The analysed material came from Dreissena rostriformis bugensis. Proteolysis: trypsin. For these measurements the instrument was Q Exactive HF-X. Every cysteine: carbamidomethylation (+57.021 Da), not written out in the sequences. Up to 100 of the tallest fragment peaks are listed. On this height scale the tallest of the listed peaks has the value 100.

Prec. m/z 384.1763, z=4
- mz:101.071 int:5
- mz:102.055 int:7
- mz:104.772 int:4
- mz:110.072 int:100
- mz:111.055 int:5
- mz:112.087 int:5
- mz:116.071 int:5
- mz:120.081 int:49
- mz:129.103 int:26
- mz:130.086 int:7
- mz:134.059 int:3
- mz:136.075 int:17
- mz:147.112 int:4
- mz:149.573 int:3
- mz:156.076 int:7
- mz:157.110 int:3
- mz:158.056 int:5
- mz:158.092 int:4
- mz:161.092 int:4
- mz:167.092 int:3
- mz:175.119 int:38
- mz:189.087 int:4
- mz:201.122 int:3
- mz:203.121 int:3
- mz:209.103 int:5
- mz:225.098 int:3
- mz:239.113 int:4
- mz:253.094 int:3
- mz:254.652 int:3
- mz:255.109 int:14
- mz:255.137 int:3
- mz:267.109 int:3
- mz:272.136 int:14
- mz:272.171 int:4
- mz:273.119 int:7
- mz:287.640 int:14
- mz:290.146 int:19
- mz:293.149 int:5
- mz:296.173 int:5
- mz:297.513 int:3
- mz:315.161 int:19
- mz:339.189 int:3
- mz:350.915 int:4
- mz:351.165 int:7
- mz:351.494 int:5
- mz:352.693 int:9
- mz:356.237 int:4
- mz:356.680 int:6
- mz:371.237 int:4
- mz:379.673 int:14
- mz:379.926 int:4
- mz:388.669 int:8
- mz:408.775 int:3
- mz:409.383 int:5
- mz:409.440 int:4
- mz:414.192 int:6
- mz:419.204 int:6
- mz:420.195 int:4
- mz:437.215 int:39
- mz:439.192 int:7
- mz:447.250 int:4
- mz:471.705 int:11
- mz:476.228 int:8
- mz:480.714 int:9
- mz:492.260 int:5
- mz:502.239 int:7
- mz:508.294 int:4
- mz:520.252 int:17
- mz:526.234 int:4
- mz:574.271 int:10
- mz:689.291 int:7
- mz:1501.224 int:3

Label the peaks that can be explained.
imm(H): 110.072
imm(F): 120.081
y3: 437.215
y1: 175.119
y2: 290.146
b4: 520.252
y4^2: 287.640
p-H2O^4: 379.673
b2-NH3: 255.109
b2: 272.136
b8-H2O^2: 471.705
y4: 574.271
b8^2: 480.714
y6^2: 388.669
y5: 689.291
b4-H2O: 502.239
y7^2: 439.192
y2-NH3: 273.119
b7-H2O^2: 414.192
b3: 419.204
imm(R-NH3): 112.087
a4: 492.260
y1-NH3: 158.092
internal TS-CO: 161.092
p-H2O^4+i: 379.926
internal TS: 189.087
internal TH: 239.113
internal DH-CO: 225.098
internal DH: 253.094
y1-H2O: 157.110

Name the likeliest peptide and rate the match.
DRFTHTSDHFDR 99%